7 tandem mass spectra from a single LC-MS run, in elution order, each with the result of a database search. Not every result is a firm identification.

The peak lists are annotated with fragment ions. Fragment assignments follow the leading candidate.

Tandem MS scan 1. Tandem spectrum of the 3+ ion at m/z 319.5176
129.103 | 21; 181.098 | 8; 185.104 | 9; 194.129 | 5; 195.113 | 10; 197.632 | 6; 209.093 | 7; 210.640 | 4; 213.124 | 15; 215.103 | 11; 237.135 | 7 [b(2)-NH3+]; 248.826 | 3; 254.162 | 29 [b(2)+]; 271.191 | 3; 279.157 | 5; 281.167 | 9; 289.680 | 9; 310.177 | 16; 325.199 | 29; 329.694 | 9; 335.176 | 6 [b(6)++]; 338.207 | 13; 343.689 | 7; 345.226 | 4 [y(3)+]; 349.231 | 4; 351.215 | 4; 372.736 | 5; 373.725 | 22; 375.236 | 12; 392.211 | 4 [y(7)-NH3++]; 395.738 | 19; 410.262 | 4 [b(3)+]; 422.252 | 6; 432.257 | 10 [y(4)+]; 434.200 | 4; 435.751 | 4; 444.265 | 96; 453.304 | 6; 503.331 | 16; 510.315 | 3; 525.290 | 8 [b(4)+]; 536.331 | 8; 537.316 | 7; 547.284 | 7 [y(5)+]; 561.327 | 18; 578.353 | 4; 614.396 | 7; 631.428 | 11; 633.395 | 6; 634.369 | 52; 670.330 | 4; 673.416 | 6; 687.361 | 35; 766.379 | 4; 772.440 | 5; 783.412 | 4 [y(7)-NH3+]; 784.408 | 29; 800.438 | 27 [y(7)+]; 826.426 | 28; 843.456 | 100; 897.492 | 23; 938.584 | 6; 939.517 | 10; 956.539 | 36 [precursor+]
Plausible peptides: {"RPRDSGRL": "90%"}

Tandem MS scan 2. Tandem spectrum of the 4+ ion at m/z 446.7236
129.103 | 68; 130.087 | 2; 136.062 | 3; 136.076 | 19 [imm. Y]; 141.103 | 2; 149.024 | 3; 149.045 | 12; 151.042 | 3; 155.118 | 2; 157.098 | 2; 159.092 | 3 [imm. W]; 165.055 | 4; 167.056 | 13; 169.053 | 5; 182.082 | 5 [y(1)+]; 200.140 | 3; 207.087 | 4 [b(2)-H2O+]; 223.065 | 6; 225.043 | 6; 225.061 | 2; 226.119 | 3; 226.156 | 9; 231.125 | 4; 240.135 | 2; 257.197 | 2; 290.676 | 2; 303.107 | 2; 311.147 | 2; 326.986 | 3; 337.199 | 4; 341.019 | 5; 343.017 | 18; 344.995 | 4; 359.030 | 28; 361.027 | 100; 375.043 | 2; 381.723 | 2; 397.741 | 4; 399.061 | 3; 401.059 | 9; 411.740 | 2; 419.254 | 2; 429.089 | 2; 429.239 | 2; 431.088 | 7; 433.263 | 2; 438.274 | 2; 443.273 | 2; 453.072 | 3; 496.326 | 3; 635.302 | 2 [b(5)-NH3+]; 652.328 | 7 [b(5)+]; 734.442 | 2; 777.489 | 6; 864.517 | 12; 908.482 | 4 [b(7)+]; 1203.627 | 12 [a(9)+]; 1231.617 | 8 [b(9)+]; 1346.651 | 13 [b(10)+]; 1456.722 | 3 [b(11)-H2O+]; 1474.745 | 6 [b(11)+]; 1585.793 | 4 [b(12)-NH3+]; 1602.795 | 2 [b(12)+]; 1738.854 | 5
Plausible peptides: {"SHRRDQKWHDKQY": "95%"}

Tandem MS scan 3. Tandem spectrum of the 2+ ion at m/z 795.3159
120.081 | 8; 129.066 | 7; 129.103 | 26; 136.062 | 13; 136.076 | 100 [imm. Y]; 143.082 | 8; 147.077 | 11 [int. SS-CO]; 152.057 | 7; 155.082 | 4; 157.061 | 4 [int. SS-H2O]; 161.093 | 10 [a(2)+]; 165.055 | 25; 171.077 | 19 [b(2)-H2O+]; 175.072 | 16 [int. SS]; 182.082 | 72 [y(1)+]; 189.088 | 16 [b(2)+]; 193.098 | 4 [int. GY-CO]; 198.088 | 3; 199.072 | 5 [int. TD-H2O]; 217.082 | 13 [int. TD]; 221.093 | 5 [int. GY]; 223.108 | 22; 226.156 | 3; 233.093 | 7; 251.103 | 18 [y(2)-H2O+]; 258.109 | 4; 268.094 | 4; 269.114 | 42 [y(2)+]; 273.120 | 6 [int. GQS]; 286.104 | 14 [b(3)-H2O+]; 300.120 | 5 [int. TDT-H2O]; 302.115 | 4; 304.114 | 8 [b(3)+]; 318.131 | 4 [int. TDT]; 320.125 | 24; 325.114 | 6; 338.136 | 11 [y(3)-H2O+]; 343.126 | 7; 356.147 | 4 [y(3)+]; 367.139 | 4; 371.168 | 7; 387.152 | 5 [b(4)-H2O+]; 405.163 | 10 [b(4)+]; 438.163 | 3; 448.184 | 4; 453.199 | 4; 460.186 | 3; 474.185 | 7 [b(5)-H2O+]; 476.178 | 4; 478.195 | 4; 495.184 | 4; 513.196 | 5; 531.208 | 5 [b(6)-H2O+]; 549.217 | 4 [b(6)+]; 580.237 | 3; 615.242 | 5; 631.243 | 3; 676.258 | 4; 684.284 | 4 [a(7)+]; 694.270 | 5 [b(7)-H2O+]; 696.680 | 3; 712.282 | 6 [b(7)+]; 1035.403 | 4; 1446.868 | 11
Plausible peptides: {"STDTSGYGQSSYSSY": "99%"}

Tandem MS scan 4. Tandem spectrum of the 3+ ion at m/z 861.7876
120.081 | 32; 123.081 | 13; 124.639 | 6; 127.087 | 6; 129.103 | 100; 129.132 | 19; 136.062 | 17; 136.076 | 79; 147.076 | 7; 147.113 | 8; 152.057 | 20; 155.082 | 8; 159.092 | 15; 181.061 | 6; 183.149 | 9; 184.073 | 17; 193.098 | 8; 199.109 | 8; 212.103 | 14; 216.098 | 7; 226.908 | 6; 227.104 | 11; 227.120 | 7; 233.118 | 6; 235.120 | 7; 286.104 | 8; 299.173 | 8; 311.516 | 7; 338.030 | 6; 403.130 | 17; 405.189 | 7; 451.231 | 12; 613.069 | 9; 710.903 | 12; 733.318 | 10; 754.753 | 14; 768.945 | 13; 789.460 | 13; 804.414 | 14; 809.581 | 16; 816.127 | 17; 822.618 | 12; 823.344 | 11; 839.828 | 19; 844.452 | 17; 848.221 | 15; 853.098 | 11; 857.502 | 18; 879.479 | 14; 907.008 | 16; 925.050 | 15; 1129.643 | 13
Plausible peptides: unassigned

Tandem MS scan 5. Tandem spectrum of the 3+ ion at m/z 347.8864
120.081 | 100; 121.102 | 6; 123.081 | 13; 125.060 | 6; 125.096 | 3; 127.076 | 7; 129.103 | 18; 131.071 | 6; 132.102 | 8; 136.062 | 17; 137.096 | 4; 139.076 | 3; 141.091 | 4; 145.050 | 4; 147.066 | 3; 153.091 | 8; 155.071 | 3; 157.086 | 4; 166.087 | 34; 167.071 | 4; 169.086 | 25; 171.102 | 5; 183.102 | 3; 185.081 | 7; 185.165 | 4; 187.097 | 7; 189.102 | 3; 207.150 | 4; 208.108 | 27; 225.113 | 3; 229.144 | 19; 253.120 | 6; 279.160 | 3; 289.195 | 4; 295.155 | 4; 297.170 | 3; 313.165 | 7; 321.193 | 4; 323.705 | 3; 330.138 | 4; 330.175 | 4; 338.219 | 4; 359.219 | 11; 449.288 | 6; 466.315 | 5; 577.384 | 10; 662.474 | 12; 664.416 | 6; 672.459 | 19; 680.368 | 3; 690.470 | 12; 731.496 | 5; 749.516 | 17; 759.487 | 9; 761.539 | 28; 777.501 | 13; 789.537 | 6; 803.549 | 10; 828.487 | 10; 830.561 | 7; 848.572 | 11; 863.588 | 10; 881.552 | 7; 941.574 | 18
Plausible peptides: not identified

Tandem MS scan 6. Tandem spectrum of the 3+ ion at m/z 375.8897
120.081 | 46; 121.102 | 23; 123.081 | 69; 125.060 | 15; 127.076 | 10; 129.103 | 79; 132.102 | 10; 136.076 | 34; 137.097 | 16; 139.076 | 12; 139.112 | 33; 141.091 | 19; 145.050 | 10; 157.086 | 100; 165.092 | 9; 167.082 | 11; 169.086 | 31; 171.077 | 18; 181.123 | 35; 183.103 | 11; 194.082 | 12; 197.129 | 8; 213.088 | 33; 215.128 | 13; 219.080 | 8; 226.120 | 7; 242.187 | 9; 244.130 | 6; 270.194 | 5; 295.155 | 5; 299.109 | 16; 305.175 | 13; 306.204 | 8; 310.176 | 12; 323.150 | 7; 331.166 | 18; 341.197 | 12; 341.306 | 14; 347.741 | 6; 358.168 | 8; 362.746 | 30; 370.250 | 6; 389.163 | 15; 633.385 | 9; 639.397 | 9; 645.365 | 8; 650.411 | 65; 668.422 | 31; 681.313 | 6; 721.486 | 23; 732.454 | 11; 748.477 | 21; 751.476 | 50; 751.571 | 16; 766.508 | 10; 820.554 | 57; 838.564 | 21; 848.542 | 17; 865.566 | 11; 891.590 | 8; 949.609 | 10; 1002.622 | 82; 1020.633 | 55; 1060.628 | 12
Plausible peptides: no reliable match

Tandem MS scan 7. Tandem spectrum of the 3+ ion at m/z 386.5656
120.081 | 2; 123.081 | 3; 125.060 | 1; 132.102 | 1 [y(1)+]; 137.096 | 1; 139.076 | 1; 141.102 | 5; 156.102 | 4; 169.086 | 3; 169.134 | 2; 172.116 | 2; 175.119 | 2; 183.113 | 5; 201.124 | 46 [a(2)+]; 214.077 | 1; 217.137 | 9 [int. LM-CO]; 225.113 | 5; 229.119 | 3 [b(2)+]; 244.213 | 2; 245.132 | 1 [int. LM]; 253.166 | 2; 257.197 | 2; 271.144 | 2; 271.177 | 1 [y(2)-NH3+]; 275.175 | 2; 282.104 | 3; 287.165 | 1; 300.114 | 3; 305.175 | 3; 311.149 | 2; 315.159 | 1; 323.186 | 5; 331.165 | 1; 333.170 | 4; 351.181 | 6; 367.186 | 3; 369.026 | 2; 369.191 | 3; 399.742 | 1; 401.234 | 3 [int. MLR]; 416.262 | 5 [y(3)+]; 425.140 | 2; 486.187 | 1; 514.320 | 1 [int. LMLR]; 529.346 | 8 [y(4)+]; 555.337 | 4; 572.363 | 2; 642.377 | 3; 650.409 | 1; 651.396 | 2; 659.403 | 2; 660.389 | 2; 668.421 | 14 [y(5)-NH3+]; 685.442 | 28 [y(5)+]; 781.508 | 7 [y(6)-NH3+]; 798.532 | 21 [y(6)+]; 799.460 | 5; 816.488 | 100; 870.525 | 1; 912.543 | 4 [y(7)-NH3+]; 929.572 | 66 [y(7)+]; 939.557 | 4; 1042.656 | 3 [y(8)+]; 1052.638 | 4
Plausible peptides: {"DLMLRIQRI": "99%"}

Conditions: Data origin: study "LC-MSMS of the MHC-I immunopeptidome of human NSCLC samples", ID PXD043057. This one is from Homo sapiens. Recorded for this sample: material: lung tumor tissue; clinical group: non-small cell lung carcinoma; extract: MHC class I immunoprecipitation (W6/32), eluted peptides. The samples were not digested with a protease. Tandem mass spectra were obtained on orbitrap.